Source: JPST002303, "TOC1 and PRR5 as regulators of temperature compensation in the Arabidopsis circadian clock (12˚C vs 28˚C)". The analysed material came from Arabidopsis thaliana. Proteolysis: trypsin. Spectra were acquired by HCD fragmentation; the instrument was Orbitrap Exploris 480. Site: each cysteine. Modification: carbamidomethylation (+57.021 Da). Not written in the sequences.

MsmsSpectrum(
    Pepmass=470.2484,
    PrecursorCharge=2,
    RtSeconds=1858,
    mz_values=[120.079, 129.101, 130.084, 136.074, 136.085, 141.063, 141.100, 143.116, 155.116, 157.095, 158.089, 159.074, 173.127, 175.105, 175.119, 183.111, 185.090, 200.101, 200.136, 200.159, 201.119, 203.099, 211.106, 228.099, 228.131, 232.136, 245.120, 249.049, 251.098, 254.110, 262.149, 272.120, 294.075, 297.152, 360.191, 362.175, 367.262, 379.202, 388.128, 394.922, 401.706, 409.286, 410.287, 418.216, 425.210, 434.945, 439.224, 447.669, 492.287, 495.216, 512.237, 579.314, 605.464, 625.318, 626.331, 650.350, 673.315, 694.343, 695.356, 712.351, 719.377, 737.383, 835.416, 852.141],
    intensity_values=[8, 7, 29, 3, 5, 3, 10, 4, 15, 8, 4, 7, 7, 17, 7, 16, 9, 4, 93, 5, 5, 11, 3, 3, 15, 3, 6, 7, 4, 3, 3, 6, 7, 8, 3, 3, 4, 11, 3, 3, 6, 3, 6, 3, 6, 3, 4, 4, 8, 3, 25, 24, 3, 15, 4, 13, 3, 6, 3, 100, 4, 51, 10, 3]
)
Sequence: TTSASLFGR (99%)
Mods: none | Theoretical neutral mass: 938.4821 Da | Matched intensity: 26% | Backbone bonds with an ion: 6 of 8 | Precursor neutral mass: 938.482 Da | Order taken from the database: G8-R9
Peaks accounted for: 120.079 = immonium F; 158.089 = y1-NH3+; 175.105 = a2+; 185.090 = b2-H2O+; 203.099 = b2+; 232.136 = y2+; 272.120 = b3-H2O+; 360.191 = y7-H2O++; 362.175 = y3-NH3+; 379.202 = y3+; 492.287 = y4+; 579.314 = y5+; 650.350 = y6+; 719.377 = y7-H2O+; 737.383 = y7+